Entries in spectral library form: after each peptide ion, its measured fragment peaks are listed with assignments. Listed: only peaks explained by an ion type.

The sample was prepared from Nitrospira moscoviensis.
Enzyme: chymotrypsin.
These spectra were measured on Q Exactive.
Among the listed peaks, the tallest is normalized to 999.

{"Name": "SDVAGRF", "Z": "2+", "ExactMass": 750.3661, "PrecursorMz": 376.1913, "masses": [72.082, 450.247, 203.067, 175.072, 549.316, 60.045, 379.210, 187.108, 305.161, 143.118, 120.081, 285.167, 171.113, 112.087, 166.086, 322.189, 302.135, 129.066, 384.234, 433.220, 214.130, 88.040, 664.341, 362.183, 101.072, 274.141, 215.102], "heights": [999, 517, 257, 247, 214, 182, 169, 83, 67, 55, 55, 39, 35, 33, 30, 25, 23, 23, 23, 20, 19, 19, 16, 14, 14, 12, 11], "annotation": ["imm V", "y4", "b2", "a2", "y5", "a1", "y3", "internal DV-CO", "y2-NH3", "internal VA-CO", "imm F", "internal AGR", "internal VA", "imm R-NH3", "y1", "y2", "b3", "internal AG", "internal VAGR", "y4-NH3", "internal GR", "imm D", "y6", "y3-NH3", "internal AG-CO", "a3", "internal DV"]}
How sure: confident